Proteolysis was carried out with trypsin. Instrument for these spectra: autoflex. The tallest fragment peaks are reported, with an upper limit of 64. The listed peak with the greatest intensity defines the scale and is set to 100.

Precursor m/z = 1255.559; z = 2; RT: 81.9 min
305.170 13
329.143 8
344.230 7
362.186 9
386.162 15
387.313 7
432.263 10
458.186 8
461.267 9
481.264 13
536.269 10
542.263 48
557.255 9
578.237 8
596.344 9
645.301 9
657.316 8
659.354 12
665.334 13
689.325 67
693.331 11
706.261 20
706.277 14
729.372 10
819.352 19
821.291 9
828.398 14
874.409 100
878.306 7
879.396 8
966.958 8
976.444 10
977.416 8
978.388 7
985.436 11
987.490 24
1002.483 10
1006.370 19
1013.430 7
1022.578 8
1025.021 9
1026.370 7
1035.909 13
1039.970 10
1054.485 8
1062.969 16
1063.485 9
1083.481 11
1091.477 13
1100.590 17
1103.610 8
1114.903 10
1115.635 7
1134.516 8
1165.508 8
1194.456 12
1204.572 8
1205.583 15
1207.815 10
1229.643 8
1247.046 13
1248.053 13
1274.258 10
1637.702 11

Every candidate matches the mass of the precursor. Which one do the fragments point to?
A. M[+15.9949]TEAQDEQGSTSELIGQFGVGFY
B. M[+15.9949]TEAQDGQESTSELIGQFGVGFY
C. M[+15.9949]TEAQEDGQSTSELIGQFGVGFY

Option C, M[+15.9949]TEAQEDGQSTSELIGQFGVGFY.

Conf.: very strong, 99%
Fragment assignments: [(329.143, "y2"), (458.186, "int EAQE"), (542.263, "y5"), (689.325, "y6"), (706.277, "b6"), (821.291, "b7"), (874.409, "y8"), (878.306, "b8"), (987.490, "y9"), (1006.370, "b9"), (1100.590, "y10"), (1194.456, "b11"), (1229.643, "y11"), (1247.046, "precursor-NH3 2+")]